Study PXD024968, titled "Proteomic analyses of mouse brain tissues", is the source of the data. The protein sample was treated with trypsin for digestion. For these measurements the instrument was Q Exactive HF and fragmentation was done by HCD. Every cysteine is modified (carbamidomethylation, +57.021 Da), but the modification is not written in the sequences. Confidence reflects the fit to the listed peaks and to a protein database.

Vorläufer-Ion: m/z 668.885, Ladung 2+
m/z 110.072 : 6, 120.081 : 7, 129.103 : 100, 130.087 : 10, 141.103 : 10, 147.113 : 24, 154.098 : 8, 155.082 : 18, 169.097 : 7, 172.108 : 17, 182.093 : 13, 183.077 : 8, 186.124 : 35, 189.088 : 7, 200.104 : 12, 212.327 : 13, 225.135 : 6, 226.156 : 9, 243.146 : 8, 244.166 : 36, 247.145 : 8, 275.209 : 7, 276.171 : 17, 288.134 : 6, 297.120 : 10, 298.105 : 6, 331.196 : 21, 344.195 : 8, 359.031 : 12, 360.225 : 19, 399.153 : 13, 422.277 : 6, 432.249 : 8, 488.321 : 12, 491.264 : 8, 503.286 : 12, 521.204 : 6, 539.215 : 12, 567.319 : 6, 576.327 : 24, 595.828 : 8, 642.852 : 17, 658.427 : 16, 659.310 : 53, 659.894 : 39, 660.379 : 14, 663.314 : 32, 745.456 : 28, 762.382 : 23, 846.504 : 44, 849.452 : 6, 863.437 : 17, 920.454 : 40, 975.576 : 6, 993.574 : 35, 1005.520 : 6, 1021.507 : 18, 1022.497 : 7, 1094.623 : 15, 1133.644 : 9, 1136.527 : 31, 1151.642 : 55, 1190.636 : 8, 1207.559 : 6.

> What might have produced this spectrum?
GKGTFTSGLKGGVK (confidence 0.99)

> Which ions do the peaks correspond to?
imm F 120.08, y1-H2O 129.10, y1-NH3 130.09, y1 147.11, b2-NH3 169.10, b2 186.12, b3-H2O 225.14, b3 243.15, b4 344.20, y4 360.23, y5 488.32, b5 491.26, y12-H2O²⁺ 567.32, y12²⁺ 576.33, b13²⁺ 595.83, y7 658.43, parent-NH3²⁺ 660.38, y8 745.46, y9 846.50, b9 849.45, y10 993.57, y11 1094.62, y12-H2O 1133.64, y12 1151.64
Probable second peptide in the scan: QADTGTVCATSPK, 2+, precursor 668.31. Ions: b2 200.10, y2 244.17, y3 331.20, y4 432.25, y5 503.29, y6 663.31, y7 762.38, y9 920.45, y11 1136.53, y12 1207.56